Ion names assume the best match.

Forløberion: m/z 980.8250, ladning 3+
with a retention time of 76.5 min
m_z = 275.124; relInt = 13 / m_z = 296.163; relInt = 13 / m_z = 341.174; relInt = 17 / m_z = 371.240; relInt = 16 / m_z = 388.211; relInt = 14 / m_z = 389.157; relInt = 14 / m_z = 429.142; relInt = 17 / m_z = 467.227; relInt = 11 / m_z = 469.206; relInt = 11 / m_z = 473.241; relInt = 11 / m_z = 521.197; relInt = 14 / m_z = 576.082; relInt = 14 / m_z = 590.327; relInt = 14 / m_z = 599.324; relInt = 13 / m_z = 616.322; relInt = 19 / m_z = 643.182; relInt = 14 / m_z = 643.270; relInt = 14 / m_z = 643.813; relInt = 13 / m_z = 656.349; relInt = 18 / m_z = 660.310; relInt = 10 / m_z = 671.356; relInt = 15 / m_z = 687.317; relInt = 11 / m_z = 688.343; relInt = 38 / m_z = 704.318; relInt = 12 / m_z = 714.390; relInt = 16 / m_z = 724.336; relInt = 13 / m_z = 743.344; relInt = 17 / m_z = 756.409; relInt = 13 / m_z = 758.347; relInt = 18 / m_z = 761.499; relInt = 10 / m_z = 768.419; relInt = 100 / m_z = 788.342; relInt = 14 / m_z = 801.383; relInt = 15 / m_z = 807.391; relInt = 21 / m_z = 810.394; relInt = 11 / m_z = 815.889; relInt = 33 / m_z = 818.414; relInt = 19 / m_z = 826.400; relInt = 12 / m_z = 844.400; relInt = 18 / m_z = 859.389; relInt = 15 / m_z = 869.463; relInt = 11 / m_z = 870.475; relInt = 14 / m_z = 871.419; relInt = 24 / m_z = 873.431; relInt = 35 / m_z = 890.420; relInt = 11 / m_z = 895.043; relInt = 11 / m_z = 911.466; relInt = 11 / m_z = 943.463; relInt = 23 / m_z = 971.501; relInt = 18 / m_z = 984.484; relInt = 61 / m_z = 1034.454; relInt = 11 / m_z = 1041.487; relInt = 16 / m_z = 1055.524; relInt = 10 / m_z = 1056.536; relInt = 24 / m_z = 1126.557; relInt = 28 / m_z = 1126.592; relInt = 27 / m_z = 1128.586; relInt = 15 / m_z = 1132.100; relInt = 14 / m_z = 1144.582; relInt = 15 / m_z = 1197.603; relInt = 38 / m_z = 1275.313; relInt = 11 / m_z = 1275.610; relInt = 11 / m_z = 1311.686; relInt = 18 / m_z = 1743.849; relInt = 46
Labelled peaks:
371.240,y3
671.356,y5
768.419,y6
869.463,y7
984.484,y8
1055.524,y9
1126.557,y10
1197.603,y11
873.431,b9
1275.610,b12
1743.849,b17
1132.100,y21-NH3 2+
469.206,b5-H2O
643.270,b7-H2O
Top hit: AGQETSSVLC(cam)LEVANALAAADTPWNPVR 0.90
Molecular formula: C126H202N36O43S
Monoisotopic mass: 2939.4447 Da
Mass error: +2.9 ppm
Intensity explained: 34%
Taxon: Chlamydomonas reinhardtii
Neutral mass: 2939.453 Da

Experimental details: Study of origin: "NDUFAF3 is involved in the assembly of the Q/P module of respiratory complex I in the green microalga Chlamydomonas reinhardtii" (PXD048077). The sample under study is from Chlamydomonas reinhardtii. Conditions of this sample: material: purified mitochondria; extract: immunoprecipitation eluate. Peptides were generated by digestion with trypsin. Acquisition was done on Q Exactive.